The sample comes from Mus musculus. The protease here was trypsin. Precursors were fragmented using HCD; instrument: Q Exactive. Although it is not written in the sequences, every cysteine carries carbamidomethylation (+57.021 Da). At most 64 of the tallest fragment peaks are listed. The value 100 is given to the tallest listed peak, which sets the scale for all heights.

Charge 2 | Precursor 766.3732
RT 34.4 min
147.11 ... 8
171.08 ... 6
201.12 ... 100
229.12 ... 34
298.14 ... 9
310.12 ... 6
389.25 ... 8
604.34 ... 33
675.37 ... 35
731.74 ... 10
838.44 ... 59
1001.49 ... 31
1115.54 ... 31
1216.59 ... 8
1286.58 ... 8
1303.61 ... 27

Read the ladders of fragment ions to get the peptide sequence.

Precursor m/z 766.3732 at 2+ works out to 1530.732 Da neutral mass.

y ions in order from the C-terminus, measured from water plus a proton (19.018):
y1 147.11: +128.09 = K
y ion 389.25: +242.14 = a mass that would fit E + L/I, or K + N
y ion 604.34: +215.09 = a mass that would fit N + T, or Q + S
y ion 675.37: +71.03 = A
y ion 838.44: +163.07 = Y
y ion 1001.49: +163.05 = Y
y ion 1115.54: +114.05 = N
y ion 1216.59: +101.05 = T
y ion 1303.61: +87.02 = S
Remainder from the last y ion to MH+: 228.13 = a mass that would fit D + L/I, or E + V

So far the sequence reads <228.13>STNYYA<215.09><242.14>K, with masses in place of the unread parts.

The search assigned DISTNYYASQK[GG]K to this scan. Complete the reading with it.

228.13: DI, 228.111 by calculation
215.09: SQ, 215.091 by calculation
242.14: K[GG], 242.138 by calculation
Peptide mass: 1530.731 Da (calculated).

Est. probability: 0.98
Peak identities: y1 at 147.11, y2 at 389.25, y4 at 604.34, y5 at 675.37, y6 at 838.44, y7 at 1001.49, y8 at 1115.54, y9 at 1216.59, y10 at 1303.61, b2 at 229.12, y10-NH3 at 1286.58, b3-H2O at 298.14, a2 at 201.12